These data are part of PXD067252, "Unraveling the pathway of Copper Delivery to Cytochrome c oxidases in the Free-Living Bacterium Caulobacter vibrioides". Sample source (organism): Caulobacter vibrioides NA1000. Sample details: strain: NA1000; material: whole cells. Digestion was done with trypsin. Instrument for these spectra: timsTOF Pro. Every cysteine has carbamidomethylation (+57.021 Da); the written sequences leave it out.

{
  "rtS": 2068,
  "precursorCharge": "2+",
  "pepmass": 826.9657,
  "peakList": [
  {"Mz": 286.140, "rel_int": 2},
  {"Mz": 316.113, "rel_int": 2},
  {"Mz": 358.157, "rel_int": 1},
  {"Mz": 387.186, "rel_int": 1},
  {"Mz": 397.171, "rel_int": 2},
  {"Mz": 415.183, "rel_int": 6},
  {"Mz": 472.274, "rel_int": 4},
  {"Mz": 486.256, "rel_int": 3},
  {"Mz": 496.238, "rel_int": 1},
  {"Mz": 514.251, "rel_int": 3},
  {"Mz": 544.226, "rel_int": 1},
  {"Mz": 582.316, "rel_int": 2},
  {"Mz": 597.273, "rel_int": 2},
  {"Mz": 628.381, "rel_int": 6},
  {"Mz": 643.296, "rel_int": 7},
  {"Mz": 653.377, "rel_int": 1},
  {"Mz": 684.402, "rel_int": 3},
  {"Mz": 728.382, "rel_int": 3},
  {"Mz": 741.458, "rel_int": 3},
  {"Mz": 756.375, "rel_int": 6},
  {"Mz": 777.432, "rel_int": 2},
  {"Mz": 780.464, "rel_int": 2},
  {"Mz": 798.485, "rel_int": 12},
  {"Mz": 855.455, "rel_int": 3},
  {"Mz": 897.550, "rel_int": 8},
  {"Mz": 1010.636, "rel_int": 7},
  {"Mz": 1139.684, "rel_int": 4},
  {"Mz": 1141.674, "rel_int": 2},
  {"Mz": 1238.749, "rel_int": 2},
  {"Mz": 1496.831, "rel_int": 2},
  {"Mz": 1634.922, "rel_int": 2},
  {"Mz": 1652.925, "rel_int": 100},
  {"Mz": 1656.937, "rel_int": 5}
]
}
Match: VGEEVEIVGIRPVQ(+0.98)K
Match probability: 95%
Competing matches: -
Modified residues: deamidation on Q14
Elemental formula: C73H125N19O24
Calculated mass: 1651.9145 Da
Bond coverage: 11 of 14
From protein: Elongation factor Tu (tufA, Q99QM0)
Measured neutral mass: 1651.917 Da
Order not shown by the fragments: P12-K15
Matched peaks: 286.140 = b3, 316.113 = int(GEE), 387.186 = a4, 397.171 = b4-H2O, 415.183 = b4, 472.274 = y4, 486.256 = a5, 496.238 = b5-H2O, 514.251 = b5, 628.381 = y5, 643.296 = b6, 684.402 = y12^2, 728.382 = a7, 741.458 = y6, 756.375 = b7, 777.432 = y14^2, 798.485 = y7, 855.455 = b8, 897.550 = y8, 1010.636 = y9, 1139.684 = y10, 1238.749 = y11, 1496.831 = y13, 1652.925 = precursor